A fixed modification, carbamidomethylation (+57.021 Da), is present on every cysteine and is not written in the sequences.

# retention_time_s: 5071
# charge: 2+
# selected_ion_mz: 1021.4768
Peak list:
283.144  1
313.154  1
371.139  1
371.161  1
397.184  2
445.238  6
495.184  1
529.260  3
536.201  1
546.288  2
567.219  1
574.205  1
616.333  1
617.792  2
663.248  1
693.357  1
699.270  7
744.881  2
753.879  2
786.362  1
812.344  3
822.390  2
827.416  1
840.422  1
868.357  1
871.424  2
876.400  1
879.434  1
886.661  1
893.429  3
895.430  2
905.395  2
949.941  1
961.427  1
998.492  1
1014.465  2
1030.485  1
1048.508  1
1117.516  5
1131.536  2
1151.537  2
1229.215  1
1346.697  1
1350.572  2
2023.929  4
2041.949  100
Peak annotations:
m/z 445.238: y4
m/z 546.288: y5 +T
m/z 693.357: y6 +F
m/z 822.390: y7 +E
m/z 893.429: y8 +A
m/z 1030.485: y9 +H
m/z 1117.516: y10 +S
m/z 753.879: y13++ +YLL
m/z 827.416: y14++ +F
m/z 536.201: b4
m/z 699.270: b5 +Y
m/z 812.344: b6 +L
m/z 529.260: y5-NH3
m/z 876.400: y8-NH3
m/z 744.881: y13-H2O++
m/z 371.139: b3-H2O
m/z 1131.536: b9-H2O
m/z 2041.949: parent
Possible peptides:
1. DWSFYLLSHAEFTPNSK [near certain]
Molecular formula: C96H132N22O28
Calculated monoisotopic mass: 2040.9581 Da
Mass error: -9.3 ppm
Matched intensity: 77%
Backbone bonds with an ion: 11 of 16
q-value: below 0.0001
Observed mass: 2040.939 Da
Residues the ladder does not order: D1-S3, P14-K17

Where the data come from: Sample: Bos taurus. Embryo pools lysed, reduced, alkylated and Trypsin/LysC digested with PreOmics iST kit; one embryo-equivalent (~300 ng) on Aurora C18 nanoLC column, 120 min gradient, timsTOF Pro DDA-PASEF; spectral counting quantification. Conditions of this sample: strain: Holstein (donor dams); material: pooled embryos; setting: developed in vivo; time: 8-12 cell stage. Protein cleavage by trypsin. Note that the instrument was timsTOF Pro.